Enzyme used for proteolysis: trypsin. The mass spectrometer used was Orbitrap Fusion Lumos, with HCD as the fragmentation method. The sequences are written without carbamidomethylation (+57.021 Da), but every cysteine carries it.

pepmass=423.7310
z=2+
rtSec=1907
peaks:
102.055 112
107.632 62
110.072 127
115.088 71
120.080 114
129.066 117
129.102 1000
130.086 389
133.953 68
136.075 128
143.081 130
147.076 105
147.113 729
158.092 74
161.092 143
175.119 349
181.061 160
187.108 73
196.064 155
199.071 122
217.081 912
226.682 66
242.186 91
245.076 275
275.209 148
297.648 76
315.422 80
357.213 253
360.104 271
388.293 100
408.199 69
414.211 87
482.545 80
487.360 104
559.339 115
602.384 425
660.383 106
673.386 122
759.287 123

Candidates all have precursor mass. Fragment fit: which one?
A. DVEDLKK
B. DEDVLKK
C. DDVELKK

The answer is B. Matched b and y ions stand at 3 for A, 7 for B and 3 for C.

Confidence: almost certain
Peak labels:
m/z 102.055: imm(E)
m/z 129.102: y1-H2O
m/z 130.086: y1-NH3
m/z 147.113: y1
m/z 217.081: a2
m/z 242.186: int(LK)
m/z 245.076: b2
m/z 275.209: y2
m/z 357.213: y6-H2O++
m/z 360.104: b3
m/z 388.293: y3
m/z 487.360: y4
m/z 602.384: y5